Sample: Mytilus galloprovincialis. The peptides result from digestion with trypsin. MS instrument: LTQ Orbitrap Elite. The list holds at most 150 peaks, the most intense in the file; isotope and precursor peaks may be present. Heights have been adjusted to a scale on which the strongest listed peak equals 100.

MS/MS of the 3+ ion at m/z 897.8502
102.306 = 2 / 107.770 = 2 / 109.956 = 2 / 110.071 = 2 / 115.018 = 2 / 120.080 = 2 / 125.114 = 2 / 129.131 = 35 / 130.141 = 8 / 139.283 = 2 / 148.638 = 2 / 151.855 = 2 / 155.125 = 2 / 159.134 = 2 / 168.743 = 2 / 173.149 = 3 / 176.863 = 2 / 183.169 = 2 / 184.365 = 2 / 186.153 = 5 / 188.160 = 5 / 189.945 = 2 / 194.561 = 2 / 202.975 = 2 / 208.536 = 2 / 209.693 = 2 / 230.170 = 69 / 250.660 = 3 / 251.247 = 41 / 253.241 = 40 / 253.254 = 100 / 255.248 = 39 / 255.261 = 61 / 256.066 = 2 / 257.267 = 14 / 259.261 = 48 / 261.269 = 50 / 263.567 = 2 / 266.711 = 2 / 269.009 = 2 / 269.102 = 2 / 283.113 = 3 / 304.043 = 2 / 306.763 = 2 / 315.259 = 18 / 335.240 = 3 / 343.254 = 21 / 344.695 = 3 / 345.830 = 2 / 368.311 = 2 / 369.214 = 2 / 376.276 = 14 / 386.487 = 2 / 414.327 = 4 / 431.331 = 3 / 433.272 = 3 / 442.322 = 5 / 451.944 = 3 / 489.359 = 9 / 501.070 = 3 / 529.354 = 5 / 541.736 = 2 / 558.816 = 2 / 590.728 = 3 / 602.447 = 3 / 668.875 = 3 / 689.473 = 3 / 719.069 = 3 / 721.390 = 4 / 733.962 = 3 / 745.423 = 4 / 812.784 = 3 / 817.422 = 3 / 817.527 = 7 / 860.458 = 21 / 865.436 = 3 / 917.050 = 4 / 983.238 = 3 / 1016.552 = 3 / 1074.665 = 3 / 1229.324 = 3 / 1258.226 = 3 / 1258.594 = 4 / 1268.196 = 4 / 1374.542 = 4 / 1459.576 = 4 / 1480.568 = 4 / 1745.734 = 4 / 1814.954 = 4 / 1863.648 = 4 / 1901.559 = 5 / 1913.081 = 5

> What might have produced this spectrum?
[TMT6plex]-LVSSEDVGK[TMT6plex]DEASVQSLLK[TMT6plex]
Assignment confidence: 99%
Also possible: n/a

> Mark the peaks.
- y1+, 376.276
- y2+, 489.359
- y3+, 602.447
- y4+, 689.473
- y5+, 817.527
- y8+, 1074.665
- b1+, 343.254
- b2+, 442.322
- b3+, 529.354
- b5+, 745.423
- b6+, 860.458
- b8+, 1016.552
- a1+, 315.259
- a2+, 414.327
- whole tag, 230.170
- tag reporter, 129.131
- tag reporter, 130.141

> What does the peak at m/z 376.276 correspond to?
Identity of m/z 376.276: y1+ - the last residue (K), charge 1+.

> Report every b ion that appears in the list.
b1, b2, b3, b5, b6 and b8.